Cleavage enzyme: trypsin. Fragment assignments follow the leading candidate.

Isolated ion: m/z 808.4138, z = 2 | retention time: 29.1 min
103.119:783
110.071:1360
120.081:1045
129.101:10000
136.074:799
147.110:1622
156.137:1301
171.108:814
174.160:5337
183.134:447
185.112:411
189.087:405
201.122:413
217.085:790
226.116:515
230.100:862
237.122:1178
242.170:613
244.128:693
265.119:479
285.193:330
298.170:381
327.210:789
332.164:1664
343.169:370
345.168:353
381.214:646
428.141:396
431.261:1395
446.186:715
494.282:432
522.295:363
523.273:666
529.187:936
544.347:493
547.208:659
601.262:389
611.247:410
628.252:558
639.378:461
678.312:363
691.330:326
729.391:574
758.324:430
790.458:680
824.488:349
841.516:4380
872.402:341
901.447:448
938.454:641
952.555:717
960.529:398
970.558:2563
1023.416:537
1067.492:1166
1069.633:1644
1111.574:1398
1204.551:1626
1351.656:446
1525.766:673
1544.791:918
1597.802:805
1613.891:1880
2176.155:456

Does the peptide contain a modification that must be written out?
No, none to report.

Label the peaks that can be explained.
147.110 → y1 +K
431.261 → y4 +VAN
544.347 → y5 +I
841.516 → y8 +PSL
970.558 → y9 +E
1069.633 → y10 +V
217.085 → b2 +TD
547.208 → b5 +DNT
129.101 → y1-H2O
244.128 → y2-NH3
824.488 → y8-NH3
952.555 → y9-H2O
428.141 → b4-H2O
529.187 → b5-H2O
628.252 → b6-H2O
189.087 → a2

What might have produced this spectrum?
TDDNTVEPSLIVANK, probability 0.99